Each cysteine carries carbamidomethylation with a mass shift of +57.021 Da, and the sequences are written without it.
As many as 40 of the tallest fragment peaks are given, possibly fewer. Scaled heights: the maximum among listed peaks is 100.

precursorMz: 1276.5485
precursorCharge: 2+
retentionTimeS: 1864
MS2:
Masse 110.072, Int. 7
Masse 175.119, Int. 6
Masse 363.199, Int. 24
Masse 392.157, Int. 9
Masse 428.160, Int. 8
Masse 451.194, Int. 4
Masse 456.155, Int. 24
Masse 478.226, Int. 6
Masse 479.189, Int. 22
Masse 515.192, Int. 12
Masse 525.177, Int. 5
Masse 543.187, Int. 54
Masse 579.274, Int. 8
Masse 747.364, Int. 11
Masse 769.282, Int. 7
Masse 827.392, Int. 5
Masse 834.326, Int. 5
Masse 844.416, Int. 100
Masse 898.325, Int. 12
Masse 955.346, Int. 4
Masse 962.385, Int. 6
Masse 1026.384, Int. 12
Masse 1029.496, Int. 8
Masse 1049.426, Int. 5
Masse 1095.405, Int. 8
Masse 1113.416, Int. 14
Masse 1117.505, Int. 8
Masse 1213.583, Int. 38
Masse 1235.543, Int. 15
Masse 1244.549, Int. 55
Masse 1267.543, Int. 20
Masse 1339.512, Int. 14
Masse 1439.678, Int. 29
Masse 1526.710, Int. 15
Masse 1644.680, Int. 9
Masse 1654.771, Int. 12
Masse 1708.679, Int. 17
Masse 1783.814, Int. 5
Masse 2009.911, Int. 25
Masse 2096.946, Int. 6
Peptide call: [Acetyl]-M[Oxidation]EHSPEEGASPEPSGQPPATDSTR (high, 99%)
Modified residues: acetylation on the N-terminus and oxidation on M1; Elemental formula: C103H158N30O44S; Share of listed intensity explained: 97%; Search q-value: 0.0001; Protein: Extended synaptotagmin-1 (Esyt1, Q3U7R1); Organism: Mus musculus; Measured neutral mass: 2551.082 Da
Matched peaks:
175.119	y1
363.199	y3
478.226	y4
579.274	y5
747.364	y7
844.416	y8
1029.496	y10
1213.583	y12
1439.678	y14
1526.710	y15
1654.771	y17
1783.814	y18
2009.911	y20
2096.946	y21
1117.505	y22^2
456.155	b3
543.187	b4
769.282	b6
898.325	b7
955.346	b8
1026.384	b9
1113.416	b10
1339.512	b12
1708.679	b16
827.392	y8-NH3
392.157	b3-CH4SO
479.189	b4-CH4SO
525.177	b4-H2O
834.326	b7-CH4SO
962.385	b9-CH4SO
1095.405	b10-H2O
1644.680	b16-CH4SO
428.160	a3
515.192	a4
1244.549	precursor-CH4SO^2
1267.543	precursor-H2O^2
451.194	int(EHSP)
110.072	immonium H

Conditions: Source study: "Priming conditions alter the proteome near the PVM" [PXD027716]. Organism: Mus musculus. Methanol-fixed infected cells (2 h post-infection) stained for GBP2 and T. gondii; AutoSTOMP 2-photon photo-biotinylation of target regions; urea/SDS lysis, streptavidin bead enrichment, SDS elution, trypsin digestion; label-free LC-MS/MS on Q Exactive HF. Conditions of this sample: strain: T. gondii ME49 expressing GFP and luciferase; material: bone marrow-derived dendritic cells; treatment: Toxoplasma gondii infection; time: 2 h post-infection. The proteins underwent trypsin digestion. Acquired on Q Exactive HF with HCD.